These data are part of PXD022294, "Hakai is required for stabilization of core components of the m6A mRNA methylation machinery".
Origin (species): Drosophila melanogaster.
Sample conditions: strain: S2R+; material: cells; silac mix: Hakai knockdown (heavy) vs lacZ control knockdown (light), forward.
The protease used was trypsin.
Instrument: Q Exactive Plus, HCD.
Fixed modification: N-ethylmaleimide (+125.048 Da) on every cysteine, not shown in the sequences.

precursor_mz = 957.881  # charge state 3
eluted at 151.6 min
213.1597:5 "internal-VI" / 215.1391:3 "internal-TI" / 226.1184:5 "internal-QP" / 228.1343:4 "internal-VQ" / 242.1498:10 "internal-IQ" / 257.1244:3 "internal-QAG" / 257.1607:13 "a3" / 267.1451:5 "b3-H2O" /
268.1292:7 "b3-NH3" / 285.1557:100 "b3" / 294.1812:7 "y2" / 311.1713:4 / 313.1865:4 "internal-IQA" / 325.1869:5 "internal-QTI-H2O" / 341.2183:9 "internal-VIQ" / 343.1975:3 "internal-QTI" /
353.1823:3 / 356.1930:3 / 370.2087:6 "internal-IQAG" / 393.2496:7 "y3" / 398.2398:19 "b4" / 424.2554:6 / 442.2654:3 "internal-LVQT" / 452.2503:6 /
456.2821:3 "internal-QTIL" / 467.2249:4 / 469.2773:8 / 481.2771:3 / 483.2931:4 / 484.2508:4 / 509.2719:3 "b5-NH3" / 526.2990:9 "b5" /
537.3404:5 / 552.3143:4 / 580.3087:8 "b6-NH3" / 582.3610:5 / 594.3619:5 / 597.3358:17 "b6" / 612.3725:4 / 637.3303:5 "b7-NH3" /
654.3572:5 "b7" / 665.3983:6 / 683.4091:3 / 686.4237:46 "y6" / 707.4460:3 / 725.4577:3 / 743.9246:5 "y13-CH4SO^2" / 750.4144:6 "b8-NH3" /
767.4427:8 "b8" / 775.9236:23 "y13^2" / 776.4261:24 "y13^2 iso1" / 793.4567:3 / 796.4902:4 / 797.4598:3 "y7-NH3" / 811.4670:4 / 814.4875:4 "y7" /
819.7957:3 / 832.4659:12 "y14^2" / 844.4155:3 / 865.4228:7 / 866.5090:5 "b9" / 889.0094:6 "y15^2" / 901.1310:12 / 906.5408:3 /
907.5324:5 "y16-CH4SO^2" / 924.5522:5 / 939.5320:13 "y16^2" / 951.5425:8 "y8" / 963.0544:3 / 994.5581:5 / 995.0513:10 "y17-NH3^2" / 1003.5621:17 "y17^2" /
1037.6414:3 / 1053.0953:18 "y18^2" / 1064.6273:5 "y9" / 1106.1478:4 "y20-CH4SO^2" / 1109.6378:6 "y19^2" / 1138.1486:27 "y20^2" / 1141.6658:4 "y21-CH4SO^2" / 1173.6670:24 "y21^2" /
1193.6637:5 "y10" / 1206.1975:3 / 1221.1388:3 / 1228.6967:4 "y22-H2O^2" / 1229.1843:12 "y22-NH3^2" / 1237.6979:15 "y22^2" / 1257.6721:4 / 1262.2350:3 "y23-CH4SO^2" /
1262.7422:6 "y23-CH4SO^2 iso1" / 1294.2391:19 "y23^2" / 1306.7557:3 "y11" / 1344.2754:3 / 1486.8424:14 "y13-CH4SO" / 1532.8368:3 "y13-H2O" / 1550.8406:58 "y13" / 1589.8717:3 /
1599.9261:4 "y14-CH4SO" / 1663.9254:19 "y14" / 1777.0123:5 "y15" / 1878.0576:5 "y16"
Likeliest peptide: NAVIQAGLVQTILPM(+15.99)LEIHQPPVVFK
Conf.: high
Calculated monoisotopic mass: 2870.6092 Da | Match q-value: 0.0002 | From protein: GTPase-GDP dissociation stimulator vimar (vimar, A1Z6S7) | Protein positions: 397-422